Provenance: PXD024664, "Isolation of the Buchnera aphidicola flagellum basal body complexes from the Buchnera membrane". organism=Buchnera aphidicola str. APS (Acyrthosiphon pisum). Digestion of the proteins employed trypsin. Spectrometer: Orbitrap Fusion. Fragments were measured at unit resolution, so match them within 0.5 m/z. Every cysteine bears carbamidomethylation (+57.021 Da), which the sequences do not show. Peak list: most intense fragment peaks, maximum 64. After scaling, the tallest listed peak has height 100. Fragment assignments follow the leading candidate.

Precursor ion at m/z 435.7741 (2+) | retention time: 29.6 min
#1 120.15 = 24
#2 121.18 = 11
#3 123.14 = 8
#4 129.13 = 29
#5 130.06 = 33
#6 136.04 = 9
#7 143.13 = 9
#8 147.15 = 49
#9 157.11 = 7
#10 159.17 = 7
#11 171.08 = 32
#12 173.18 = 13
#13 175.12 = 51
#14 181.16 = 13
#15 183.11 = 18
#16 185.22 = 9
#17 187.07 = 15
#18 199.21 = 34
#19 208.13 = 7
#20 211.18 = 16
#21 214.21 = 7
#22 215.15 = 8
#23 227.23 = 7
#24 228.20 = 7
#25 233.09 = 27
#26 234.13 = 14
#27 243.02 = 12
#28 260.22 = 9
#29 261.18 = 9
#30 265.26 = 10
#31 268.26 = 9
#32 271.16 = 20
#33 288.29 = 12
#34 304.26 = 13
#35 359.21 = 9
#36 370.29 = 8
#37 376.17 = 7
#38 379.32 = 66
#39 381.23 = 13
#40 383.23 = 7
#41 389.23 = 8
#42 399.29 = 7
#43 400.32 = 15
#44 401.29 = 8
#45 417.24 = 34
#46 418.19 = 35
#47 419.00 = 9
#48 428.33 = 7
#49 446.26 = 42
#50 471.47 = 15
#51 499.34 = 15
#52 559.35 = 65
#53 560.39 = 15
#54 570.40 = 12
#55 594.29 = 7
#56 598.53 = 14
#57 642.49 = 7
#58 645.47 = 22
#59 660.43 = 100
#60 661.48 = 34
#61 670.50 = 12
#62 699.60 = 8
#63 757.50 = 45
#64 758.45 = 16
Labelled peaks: {"y6+": 660.43, "y7++": 379.32, "y5+": 559.35, "y1+": 175.12, "y7+": 757.50, "y4+": 446.26, "y6+ M+1": 661.48, "y2-NH3+ or y5-H2O++": 271.16, "a2+": 183.11, "y7+ M+1": 758.45, "b2+": 211.18, "y5+ M+1": 560.39, "y2+": 288.29, "y3+": 359.21, "y1-H2O+": 157.11, "y4-H2O+": 428.33, "y6-H2O+": 642.49}
Sequences that fit: {"IPTLSALR": "confident, 99%"}
Molecular formula: C39H71N11O11
Error: +0.2 ppm
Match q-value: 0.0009
Order not shown by the fragments: none